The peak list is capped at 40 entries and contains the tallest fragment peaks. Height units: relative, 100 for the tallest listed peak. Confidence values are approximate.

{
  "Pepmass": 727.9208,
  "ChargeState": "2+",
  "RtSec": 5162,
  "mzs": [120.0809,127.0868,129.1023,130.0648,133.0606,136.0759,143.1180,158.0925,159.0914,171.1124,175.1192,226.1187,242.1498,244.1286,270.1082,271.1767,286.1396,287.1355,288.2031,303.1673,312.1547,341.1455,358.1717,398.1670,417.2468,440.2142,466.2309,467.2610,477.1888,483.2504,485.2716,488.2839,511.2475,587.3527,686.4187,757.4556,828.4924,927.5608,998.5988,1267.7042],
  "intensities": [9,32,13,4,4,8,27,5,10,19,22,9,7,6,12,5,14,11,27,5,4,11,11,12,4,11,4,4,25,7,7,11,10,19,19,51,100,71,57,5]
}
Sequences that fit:
- GIDK[Carbamyl]AVAAVVAELR - probable
Calculated mass: 1453.8253 Da; Mass error: +1.2 ppm; Intensity explained: 73%; Backbone bonds with an ion: 12 of 13; From protein: Chaperonin GroEL (groL, A0A918UQF9); Position in protein: 118-131; Measured neutral mass: 1453.827 Da; Residues the ladder does not order: G1-I2
Peak labels: 143.1180 (a2); 158.0925 (y1-NH3); 171.1124 (b2); 175.1192 (y1); 242.1498 (int AVA); 271.1767 (y2-NH3); 286.1396 (b3); 287.1355 (int DK[Carbamyl]); 288.2031 (y2); 358.1717 (int DK[Carbamyl]A); 417.2468 (y3); 440.2142 (b4-NH3); 488.2839 (y4); 511.2475 (b5-NH3); 587.3527 (y5); 686.4187 (y6); 757.4556 (y7); 828.4924 (y8); 927.5608 (y9); 998.5988 (y10); 1267.7042 (y12-NH3)

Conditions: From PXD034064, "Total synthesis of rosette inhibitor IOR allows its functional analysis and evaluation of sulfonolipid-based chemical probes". The peptides come from proteins digested with trypsin.